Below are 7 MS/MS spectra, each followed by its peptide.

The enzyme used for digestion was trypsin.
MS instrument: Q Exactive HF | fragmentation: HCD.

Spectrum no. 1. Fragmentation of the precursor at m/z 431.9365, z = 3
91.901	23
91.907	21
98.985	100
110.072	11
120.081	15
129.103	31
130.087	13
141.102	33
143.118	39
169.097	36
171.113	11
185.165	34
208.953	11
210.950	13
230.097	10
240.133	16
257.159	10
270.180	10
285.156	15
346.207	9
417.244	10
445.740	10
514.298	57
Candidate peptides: {"LVGLLGNLPAAQK": "90%"}
Chemical formula: C59H104N16O16
Measured neutral mass: 1292.788 Da
Marked peaks:
y3 346.21
y4 417.24
y5 514.30
b3 270.18
y1-H2O 129.10
y1-NH3 130.09
y2-H2O 257.16
a2 185.17
internal-PAA 240.13
internal-LGN 285.16

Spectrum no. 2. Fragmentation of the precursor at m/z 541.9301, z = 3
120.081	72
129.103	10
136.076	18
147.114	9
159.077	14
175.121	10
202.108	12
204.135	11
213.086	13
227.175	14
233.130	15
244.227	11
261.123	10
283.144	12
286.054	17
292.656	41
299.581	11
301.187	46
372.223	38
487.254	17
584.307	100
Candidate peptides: {"DAPYFGFEIPDAPGK": "90%"}
Chemical formula: C77H106N16O23
Measured neutral mass: 1622.768 Da
Marked peaks:
y1 147.11
y2 204.14
y3 301.19
y4 372.22
y5 487.25
y6 584.31
y6^2+ 292.66
y1-H2O 129.10
a2 159.08
internal-PD 213.09
internal-PY-CO 233.13
internal-PY 261.12
imm F 120.08
imm Y 136.08

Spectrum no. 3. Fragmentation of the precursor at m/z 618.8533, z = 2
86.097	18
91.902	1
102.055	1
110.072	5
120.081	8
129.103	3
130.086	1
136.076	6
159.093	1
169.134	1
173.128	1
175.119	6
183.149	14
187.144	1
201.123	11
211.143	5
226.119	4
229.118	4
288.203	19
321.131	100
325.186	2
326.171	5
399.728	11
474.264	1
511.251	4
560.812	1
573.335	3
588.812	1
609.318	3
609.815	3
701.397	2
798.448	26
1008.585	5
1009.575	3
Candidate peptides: {"DLPLPQVADIR": "99%"}
Chemical formula: C55H93N15O17
Measured neutral mass: 1235.692 Da
Marked peaks:
y1 175.12
y2 288.20
y4 474.26
y5 573.34
y6 701.40
y7 798.45
y7^2+ 399.73
y9 1008.59
b2 229.12
b3 326.17
a2 201.12
internal-PQV 325.19
internal-PQVAD 511.25
imm L/I 86.10

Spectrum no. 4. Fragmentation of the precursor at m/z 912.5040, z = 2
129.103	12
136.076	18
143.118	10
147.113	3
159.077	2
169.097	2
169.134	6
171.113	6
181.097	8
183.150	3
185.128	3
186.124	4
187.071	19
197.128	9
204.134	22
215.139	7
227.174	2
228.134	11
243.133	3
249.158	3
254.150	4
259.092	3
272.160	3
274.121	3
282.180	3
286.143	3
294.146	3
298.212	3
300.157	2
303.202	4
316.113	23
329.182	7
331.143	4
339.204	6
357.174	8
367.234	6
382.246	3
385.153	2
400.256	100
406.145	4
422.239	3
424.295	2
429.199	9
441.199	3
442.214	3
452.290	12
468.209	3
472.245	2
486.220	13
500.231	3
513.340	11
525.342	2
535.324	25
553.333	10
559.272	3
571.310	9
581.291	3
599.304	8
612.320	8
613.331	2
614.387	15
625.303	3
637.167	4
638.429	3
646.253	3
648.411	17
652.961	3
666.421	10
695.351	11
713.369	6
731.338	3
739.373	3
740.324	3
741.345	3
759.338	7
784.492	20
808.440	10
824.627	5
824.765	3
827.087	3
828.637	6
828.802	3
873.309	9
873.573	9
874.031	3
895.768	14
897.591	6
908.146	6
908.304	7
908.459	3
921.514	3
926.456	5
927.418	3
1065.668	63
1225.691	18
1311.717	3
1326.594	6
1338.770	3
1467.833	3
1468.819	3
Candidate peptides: {"AVGEELC[Carbamidomethyl]PALGITIPVGK": "99%"}
Chemical formula: C81H138N20O25S
Measured neutral mass: 1822.993 Da
Marked peaks:
y1 147.11
y2 204.13
y3 303.20
y4 400.26
y5 513.34
y6 614.39
y8 784.49
y11 1065.67
y12 1225.69
y13 1338.77
y14 1467.83
b2 171.11
b3 228.13
b4 357.17
b5 486.22
b6 599.30
b7 759.34
b9 927.42
y1-H2O 129.10
y2-H2O 186.12
y4-H2O 382.25
b5-H2O 468.21
b6-H2O 581.29
a2 143.12
a4 329.18
a6 571.31
a7 731.34
internal-GE-CO 159.08
internal-PA 169.10
internal-PV-CO 169.13
internal-AL 185.13
internal-GE 187.07
internal-PV 197.13
internal-IT 215.14
internal-EL 243.13
internal-PVG 254.15
internal-EE 259.09
internal-GIT 272.16
internal-LC[Carbamidomethyl] 274.12
internal-PAL 282.18
internal-GEE 316.11
internal-PALG 339.20
internal-IPVG 367.23
internal-GEEL 429.20
internal-LC[Carbamidomethyl]PA 442.21
internal-PALGI 452.29
internal-PALGIT 553.33

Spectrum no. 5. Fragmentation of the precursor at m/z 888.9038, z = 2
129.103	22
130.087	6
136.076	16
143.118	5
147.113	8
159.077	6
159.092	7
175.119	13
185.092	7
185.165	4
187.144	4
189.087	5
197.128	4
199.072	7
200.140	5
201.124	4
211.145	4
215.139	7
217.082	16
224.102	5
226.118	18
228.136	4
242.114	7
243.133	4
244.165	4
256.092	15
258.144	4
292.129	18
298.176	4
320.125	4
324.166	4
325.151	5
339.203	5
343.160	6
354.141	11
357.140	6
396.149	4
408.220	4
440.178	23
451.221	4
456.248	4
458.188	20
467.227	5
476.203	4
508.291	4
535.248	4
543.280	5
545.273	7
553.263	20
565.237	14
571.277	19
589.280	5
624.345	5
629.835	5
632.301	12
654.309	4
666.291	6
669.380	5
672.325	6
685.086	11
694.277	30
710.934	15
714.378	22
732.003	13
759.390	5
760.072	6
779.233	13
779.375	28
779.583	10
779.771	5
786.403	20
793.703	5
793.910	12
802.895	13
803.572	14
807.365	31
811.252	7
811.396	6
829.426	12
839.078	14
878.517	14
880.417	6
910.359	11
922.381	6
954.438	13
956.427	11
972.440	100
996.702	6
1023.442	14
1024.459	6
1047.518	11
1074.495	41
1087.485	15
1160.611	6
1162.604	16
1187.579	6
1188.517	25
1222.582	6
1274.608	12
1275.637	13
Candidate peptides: {"DTGTTLTDPGGESHELF": "99%"}
Chemical formula: C75H113N19O31
Measured neutral mass: 1775.793 Da
Marked peaks:
y3 408.22
y4 545.27
y5 632.30
y9 972.44
y10 1087.49
y11 1188.52
b2 217.08
b5 476.20
b6 589.28
y9-H2O 954.44
b2-H2O 199.07
b3-H2O 256.09
b4-H2O 357.14
b5-H2O 458.19
b6-H2O 571.28
b7-H2O 672.33
a2 189.09
internal-ESH 354.14
internal-SHEL 467.23
internal-PGGESH 565.24

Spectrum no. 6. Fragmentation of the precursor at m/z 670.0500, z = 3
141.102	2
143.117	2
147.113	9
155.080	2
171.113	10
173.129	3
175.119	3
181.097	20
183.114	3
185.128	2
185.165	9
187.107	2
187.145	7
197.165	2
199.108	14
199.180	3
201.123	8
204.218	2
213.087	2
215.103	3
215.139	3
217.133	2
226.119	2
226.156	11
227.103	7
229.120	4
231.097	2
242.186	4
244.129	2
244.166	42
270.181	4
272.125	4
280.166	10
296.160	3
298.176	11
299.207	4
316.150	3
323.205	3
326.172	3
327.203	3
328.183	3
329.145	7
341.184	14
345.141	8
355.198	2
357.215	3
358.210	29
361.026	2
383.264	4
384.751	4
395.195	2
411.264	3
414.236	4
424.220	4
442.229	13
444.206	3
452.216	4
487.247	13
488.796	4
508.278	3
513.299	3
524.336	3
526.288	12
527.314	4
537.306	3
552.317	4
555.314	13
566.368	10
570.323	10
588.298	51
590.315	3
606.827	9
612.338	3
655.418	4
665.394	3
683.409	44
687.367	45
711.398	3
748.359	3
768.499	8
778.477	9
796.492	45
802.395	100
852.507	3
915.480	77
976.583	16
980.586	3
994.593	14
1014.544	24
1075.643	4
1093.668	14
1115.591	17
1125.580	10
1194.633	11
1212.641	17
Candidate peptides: {"LKDGVGLLPTVLDVTENPK": "99%"}
Chemical formula: C90H154N22O29
Measured neutral mass: 2007.128 Da
Marked peaks:
y1 147.11
y2 244.17
y3 358.21
y4 487.25
y4^2+ 244.13
y5 588.30
y6 687.37
y7 802.40
y8 915.48
y9 1014.54
y10 1115.59
y11 1212.64
y11^2+ 606.83
b2 242.19
b3 357.22
b4 414.24
b5 513.30
b6 570.32
b7 683.41
b8 796.49
b10 994.59
b11 1093.67
y2-H2O 226.16
y3-NH3 341.18
y11-H2O 1194.63
y13-NH3^2+ 711.40
b4-NH3^2+ 199.11
b6-H2O 552.32
b7-H2O 665.39
b8-H2O 778.48
b10-H2O 976.58
b10-H2O^2+ 488.80
b11-H2O 1075.64
a7 655.42
a8 768.50
internal-GL-CO 143.12
internal-GL 171.11
internal-TV-CO 173.13
internal-TV-H2O 183.11
internal-DV-CO 187.11
internal-TV 201.12
internal-TE-H2O 213.09
internal-DV 215.10
internal-LD 229.12
internal-TE 231.10
internal-VGL 270.18
internal-DGV 272.13
internal-PTV-H2O 280.17
internal-PTV 298.18
internal-DVT 316.15
internal-GVGL 327.20
internal-DGVG 329.15
internal-TEN 345.14
internal-VGLL 383.26
internal-VTEN 444.21
internal-PTVLD 526.29

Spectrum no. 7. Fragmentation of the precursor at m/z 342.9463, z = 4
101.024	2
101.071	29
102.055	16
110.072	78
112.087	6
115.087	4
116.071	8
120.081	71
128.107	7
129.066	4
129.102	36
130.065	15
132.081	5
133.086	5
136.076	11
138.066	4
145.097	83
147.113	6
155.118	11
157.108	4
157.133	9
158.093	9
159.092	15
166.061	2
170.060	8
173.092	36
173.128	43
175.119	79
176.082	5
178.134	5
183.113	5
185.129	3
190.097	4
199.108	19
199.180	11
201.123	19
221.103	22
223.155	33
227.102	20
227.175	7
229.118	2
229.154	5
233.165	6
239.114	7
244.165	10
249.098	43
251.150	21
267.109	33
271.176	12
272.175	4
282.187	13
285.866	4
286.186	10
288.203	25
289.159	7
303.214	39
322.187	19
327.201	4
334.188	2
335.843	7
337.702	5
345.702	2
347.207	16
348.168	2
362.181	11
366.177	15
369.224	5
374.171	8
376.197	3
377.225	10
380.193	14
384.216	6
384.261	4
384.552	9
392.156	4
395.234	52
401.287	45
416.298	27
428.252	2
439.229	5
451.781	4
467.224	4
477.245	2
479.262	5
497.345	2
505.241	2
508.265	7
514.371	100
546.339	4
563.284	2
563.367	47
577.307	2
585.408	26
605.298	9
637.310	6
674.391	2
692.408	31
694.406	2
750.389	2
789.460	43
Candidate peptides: {"TVEHIPEFIKR": "99%"}
Chemical formula: C63H101N17O17
Measured neutral mass: 1367.756 Da
Marked peaks:
y1 175.12
y2 303.21
y3 416.30
y4 563.37
y4^2+ 282.19
y5 692.41
y6 789.46
y6^2+ 395.23
y7^2+ 451.78
y8^3+ 347.21
b2 201.12
b4 467.22
y1-H2O 157.11
y1-NH3 158.09
y2-NH3 286.19
y4-NH3 546.34
y5-H2O^2+ 337.70
b2-H2O 183.11
a2 173.13
a4 439.23
internal-VEH-H2O 348.17
internal-EHI-H2O 362.18
internal-VEH 366.18
internal-PEF 374.17
internal-EHI 380.19
internal-EHIP 477.25
internal-VEHI 479.26
imm E 102.06
imm H 110.07
imm R-NH3 112.09
imm F 120.08